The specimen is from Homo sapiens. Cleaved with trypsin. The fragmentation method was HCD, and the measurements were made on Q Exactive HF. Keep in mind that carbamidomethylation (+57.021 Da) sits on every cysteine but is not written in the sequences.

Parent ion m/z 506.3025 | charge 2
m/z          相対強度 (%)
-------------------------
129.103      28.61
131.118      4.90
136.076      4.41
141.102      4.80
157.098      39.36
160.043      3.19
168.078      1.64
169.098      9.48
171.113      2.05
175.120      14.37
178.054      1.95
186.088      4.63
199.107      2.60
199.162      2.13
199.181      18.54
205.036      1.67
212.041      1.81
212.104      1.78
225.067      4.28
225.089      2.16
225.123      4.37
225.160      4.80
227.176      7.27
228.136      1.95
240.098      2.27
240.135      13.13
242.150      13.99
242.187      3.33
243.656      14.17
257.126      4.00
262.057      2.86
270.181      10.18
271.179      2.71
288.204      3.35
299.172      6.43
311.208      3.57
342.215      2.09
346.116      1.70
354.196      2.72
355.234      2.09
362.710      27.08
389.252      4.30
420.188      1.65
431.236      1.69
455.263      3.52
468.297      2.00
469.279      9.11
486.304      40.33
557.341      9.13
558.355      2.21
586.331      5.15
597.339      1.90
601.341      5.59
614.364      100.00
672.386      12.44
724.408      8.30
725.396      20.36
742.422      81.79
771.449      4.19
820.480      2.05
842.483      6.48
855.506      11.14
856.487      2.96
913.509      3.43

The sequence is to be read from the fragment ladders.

The precursor ion (m/z 506.3025, charge 2+) has a neutral mass of 1010.590 Da.

Start at 19.018 (water plus a proton) and follow the y series from the C-terminus:
y1 175.120: +156.102 = R
y2 288.204: +113.084 = L/I
y3 389.252: +101.048 = T
y4 486.304: +97.052 = P
y5 557.341: +71.037 = A
y6 614.364: +57.023 = G
y7 742.422: +128.058 = Q
y8 855.506: +113.084 = L/I
Step from the final y ion to the whole peptide (MH+): 156.09 = perhaps R, or G + V (order unknown)

b-ion ladder, read starting at the N-terminus, from a single proton (1.007):
b(n) 157.098: +156.091 = perhaps R, or G + V (order unknown)
b(n) 270.181: +113.083 = L/I
b(n) 455.263: +185.082 = perhaps A + N, or G + Q (order unknown)
b(n) 724.408: +269.145 = an unassigned stretch
Last b ion to whole peptide (MH+, less water): 269.18 = perhaps L/I + R (order unknown)

Result: [gap 156.091]LQGAPTLR, incomplete where a mass is shown. Mass does not tell L from I, so L stands for either.

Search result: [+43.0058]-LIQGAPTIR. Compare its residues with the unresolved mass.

Gap 156.091 -> [+43.0058]-L (156.090)
Total: 1010.587 Da calculated, 1010.590 Da from the precursor.

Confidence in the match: fairly high, 90%
Explained peaks:
y1 175.120
y2 288.204
y3 389.252
y4 486.304
y4++ 243.656
y5 557.341
y6 614.364
y7 742.422
y8 855.506
b1 157.098
b2 270.181
b4 455.263
b7 724.408
y2-NH3 271.179
y4-H2O 468.297
y4-NH3 469.279
y6-NH3 597.339
y6-NH3++ 299.172
y7-NH3 725.396
y7-H2O++ 362.710
a1 129.103
a2 242.187
internal-AP-CO 141.102
internal-AP 169.098
internal-PT-CO 171.113
internal-QG 186.088
internal-PT 199.107
internal-IQ 242.150
internal-QGA 257.126